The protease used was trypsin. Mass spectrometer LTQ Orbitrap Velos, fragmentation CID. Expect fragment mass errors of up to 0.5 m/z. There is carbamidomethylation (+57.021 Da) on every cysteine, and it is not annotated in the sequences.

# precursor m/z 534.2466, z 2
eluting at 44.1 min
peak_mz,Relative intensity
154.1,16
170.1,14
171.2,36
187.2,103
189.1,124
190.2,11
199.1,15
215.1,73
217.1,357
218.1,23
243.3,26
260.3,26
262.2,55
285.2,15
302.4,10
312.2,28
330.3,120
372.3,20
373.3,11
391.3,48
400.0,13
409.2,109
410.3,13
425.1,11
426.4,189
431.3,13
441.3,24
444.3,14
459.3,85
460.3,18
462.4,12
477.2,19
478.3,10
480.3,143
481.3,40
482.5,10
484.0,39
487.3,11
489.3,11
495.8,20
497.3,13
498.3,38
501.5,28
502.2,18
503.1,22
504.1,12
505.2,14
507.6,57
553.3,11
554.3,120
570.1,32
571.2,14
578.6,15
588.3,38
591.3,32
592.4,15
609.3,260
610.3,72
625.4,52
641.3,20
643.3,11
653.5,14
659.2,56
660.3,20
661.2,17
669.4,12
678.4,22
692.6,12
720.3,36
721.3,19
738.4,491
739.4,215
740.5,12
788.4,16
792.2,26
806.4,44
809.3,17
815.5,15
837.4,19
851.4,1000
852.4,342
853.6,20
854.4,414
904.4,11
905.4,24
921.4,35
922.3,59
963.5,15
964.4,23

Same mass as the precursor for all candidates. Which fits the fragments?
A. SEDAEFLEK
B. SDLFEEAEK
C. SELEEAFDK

Choose C, SELEEAFDK. Match counts for b and y ions: 5 for A, 4 for B and 14 for C.

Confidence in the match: 0.99
Peak labels: y2+ 262.2 | y3+ 409.2 | y4+ 480.3 | y5+ 609.3 | y6+ 738.4 | y7+ 851.4 | y7++ 426.4 | b2+ 217.1 | b3+ 330.3 | b4+ 459.3 | b5+ 588.3 | b6+ 659.2 | b7+ 806.4 | b8+ 921.4 | y5-H2O+ 591.3 | y6-H2O+ 720.3 | b3-H2O+ 312.2 | b4-H2O+ 441.3 | b6-H2O+ 641.3 | a2+ 189.1 | y3+ isotope 410.3 | b4+ isotope 460.3 | y4+ isotope 481.3 | y5-H2O+ isotope 592.4 | y5+ isotope 610.3 | b6+ isotope 660.3 | y6+ isotope 739.4 | y7+ isotope 852.4